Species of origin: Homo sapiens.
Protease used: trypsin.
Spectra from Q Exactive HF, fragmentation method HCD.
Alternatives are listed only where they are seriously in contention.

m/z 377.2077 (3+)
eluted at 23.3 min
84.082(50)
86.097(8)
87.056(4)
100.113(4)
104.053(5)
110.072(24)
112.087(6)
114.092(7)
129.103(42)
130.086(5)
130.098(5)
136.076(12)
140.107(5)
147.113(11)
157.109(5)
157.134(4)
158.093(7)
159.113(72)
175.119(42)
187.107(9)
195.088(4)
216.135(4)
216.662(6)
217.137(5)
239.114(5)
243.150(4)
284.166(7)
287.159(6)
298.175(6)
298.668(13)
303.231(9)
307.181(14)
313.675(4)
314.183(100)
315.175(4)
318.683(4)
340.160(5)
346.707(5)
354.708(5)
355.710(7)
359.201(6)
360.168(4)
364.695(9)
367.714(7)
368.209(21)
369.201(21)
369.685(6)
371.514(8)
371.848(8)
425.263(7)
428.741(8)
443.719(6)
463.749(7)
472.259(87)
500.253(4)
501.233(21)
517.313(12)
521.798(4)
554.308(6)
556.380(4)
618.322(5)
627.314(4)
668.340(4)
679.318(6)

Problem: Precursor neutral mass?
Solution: 1128.601 Da, i.e. (m/z − 1.00728) × 3.

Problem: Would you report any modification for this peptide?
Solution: No, nothing to report.

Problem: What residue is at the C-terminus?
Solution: Arginine, symbol R.

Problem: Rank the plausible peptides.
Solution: SVSKDQPGRR, almost certain

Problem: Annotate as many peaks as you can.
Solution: 84.082 is imm K-NH3; 112.087 is imm R-NH3; 157.109 is y1-H2O+; 158.093 is y1-NH3+; 159.113 is a2+; 175.119 is y1+; 187.107 is b2+; 243.150 is y4++; 298.668 is y5-NH3++; 307.181 is y5++; 315.175 is y8+++; 364.695 is y6++; 428.741 is y7++; 463.749 is y8-NH3++; 472.259 is y8++; 521.798 is y9++; 627.314 is b6-H2O+